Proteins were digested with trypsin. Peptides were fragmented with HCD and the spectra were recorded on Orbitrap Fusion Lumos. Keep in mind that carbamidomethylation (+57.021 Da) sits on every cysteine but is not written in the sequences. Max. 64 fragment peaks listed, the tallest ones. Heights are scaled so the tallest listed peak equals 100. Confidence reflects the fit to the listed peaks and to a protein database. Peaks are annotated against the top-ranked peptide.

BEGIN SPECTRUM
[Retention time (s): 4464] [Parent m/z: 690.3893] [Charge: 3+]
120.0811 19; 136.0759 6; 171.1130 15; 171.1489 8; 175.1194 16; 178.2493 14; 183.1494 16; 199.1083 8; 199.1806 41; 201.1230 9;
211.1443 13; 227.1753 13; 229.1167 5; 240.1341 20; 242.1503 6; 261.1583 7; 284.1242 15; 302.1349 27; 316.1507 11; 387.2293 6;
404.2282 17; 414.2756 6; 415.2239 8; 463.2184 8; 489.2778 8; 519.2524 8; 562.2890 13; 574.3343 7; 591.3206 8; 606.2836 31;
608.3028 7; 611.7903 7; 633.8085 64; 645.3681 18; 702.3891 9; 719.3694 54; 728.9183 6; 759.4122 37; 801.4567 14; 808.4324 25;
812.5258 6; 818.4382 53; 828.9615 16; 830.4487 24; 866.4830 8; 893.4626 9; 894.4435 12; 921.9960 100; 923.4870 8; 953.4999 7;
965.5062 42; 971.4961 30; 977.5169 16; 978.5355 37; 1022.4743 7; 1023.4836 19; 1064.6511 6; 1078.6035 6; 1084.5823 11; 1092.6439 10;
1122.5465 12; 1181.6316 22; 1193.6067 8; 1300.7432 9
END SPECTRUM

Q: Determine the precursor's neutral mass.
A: Neutral mass = 3 × (m/z − 1.00728) = 2068.146 Da.

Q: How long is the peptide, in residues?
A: The peptide is 20 residues long.

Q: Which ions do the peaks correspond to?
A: 175.1194 -> y1 +R; 489.2778 -> y4 +QVS; 645.3681 -> y6 +GV; 702.3891 -> y7 +G; 759.4122 -> y8 +G; 830.4487 -> y9 +A; 977.5169 -> y10 +F; 1300.7432 -> y13 +PLI; 728.9183 -> y14++ +R; 828.9615 -> y16++ +AE; 921.9960 -> y18++ +GE; 978.5355 -> y19++ +L; 227.1753 -> b2 +IL; 1092.6439 -> b10; 199.1806 -> a2; 1064.6511 -> a10; 120.0811 -> Imm-F

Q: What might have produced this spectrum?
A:
1. ILGEAERPLIFAGGGVQVSR	almost certain

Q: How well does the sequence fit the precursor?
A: By calculation the m/z is 690.3883, which means an error of +1.5 ppm.

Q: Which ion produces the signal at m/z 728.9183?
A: m/z 728.9183 corresponds to y14++, i.e. the last 14 residues (RPLIFAGGGVQVSR), charge 2+.

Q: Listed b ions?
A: b2 and b10.

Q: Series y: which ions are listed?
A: y1, y4, y6, y7, y8, y9, y10, y13, y14, y16, y18 and y19.